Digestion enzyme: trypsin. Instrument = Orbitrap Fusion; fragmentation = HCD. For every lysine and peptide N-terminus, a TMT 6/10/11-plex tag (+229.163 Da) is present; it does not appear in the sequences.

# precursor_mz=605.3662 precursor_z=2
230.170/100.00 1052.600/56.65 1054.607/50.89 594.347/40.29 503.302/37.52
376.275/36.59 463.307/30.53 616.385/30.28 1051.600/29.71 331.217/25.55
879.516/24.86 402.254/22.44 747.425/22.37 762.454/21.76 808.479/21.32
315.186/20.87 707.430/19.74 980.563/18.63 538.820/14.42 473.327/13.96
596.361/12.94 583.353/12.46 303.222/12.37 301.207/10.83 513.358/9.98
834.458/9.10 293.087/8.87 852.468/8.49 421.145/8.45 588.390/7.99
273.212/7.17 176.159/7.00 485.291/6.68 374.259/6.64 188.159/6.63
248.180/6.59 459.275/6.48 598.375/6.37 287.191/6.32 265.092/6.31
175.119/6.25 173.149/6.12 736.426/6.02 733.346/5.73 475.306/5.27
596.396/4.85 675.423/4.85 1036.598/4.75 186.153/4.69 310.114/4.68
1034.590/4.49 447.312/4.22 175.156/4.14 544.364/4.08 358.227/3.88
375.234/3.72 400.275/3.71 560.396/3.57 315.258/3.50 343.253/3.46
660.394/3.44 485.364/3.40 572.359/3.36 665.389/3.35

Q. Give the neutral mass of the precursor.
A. (m/z − 1.00728) × 2 = 1208.718 Da.

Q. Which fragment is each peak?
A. 376.28: y1, 463.31: y2, 594.35: y3, 707.43: y4, 808.48: y5, 879.52: y6, 331.22: b1, 402.25: b2, 503.30: b3, 616.39: b4, 747.43: b5, 834.46: b6, 485.29: b3-H2O, 598.38: b4-H2O, 303.22: a1, 374.26: a2, 475.31: a3, 588.39: a4, 596.36: parent-H2O++, 230.17: tag ion

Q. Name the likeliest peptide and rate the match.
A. TATIMSK (firm, 99%)